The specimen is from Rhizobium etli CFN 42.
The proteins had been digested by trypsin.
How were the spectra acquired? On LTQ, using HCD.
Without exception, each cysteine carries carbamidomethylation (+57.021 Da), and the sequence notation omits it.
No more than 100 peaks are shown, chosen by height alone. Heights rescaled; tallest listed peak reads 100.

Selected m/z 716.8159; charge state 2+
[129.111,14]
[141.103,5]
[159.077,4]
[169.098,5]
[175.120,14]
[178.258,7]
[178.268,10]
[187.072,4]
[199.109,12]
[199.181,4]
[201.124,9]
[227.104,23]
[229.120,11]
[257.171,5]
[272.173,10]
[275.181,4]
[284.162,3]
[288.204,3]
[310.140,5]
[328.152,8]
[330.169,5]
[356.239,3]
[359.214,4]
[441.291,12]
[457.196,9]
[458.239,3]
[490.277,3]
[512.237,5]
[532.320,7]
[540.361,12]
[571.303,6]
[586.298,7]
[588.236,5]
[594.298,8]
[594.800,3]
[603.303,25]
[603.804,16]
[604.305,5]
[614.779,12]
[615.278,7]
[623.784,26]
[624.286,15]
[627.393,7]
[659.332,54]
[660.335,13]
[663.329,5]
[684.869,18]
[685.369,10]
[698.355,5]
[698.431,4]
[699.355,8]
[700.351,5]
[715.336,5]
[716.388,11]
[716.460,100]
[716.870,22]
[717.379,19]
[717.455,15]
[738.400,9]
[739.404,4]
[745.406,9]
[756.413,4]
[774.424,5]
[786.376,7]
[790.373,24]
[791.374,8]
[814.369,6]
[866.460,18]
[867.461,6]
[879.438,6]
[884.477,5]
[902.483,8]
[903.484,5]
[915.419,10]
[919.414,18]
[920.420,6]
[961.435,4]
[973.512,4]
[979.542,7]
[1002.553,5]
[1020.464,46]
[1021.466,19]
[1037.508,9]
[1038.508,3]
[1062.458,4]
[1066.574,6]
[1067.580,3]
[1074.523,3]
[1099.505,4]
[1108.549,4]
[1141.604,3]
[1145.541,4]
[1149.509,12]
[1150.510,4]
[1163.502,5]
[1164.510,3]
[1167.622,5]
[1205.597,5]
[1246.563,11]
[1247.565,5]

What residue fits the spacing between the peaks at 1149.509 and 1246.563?
A residue mass of 97.053, that of proline (P), matches the observed gap of 97.054.

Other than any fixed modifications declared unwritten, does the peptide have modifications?
No modification to report.

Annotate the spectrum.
{"175.120": "y1 +R", "659.332": "y6", "330.169": "y6++", "790.373": "y7 +M", "919.414": "y8 +E", "1020.464": "y9 +T", "1149.509": "y10 +E", "1246.563": "y11 +P", "623.784": "y11++", "187.072": "b2 +GE", "614.779": "y11-H2O++", "159.077": "a2", "310.140": "internal PET-H2O", "328.152": "internal PET", "457.196": "internal EPET", "588.236": "internal PETEM", "615.278": "y11-H2O++ 13C", "624.286": "y11++ 13C", "660.335": "y6 13C", "791.374": "y7 13C", "920.420": "y8 13C", "1021.466": "y9 13C", "1150.510": "y10 13C", "1247.565": "y11 13C"}

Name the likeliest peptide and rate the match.
1) GEPETEMPNAAMR - secure

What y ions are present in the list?
y1, y6, y7, y8, y9, y10 and y11.

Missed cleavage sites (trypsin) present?
No missed cleavages.

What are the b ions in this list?
b2.

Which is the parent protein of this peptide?
Xanthine dehydrogenase protein (xdhB, Q2K5J5), residues 164 to 176.